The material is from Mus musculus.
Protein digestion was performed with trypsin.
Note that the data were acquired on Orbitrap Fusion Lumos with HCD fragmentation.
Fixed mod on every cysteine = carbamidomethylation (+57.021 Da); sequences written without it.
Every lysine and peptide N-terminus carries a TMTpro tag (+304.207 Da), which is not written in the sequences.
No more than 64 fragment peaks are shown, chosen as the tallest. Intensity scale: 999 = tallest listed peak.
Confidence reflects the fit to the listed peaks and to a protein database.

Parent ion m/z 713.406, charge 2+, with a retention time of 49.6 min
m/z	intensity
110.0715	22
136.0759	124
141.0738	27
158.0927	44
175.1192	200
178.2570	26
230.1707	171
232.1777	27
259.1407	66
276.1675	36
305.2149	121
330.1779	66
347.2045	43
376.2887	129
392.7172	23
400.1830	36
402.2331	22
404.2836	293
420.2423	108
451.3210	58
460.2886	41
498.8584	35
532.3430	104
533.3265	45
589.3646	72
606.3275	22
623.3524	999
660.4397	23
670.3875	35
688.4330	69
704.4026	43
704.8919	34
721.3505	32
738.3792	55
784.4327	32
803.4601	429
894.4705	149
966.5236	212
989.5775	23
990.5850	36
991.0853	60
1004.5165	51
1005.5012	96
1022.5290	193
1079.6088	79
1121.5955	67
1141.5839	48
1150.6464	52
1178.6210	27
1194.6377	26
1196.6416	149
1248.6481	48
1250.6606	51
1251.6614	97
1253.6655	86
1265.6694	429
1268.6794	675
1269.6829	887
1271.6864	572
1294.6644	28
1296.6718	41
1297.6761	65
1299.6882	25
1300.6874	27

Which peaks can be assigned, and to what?
- y1 +R, 175.1192
- y2 +T, 276.1675
- y3 +A, 347.2045
- y4 +L, 460.2886
- y5 +Y, 623.3524
- y6 +D, 738.3792
- y8 +GV, 894.4705
- y9 +Q, 1022.5290
- b1 +V, 404.2836
- b2 +Q, 532.3430
- b3 +G, 589.3646
- b4 +V, 688.4330
- b5 +D, 803.4601
- b6 +Y, 966.5236
- b7 +L, 1079.6088
- b8 +A, 1150.6464
- y1-NH3, 158.0927
- y2-NH3, 259.1407
- y3-NH3, 330.1779
- y5-NH3, 606.3275
- y6-NH3, 721.3505
- y9-H2O, 1004.5165
- y9-NH3, 1005.5012
- a1, 376.2887
- a4, 660.4397
- precursor-H2O++, 704.4026
- precursor-NH3++, 704.8919
- internal-QGVD, 400.1830
- immonium Y, 136.0759
- intact tag, 305.2149

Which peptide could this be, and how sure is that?
VQGVDYLATR
Assignment confidence: 0.99

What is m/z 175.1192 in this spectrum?
The peak at m/z 175.1192 is assigned to y1, which represents the last residue (R), charge 1+.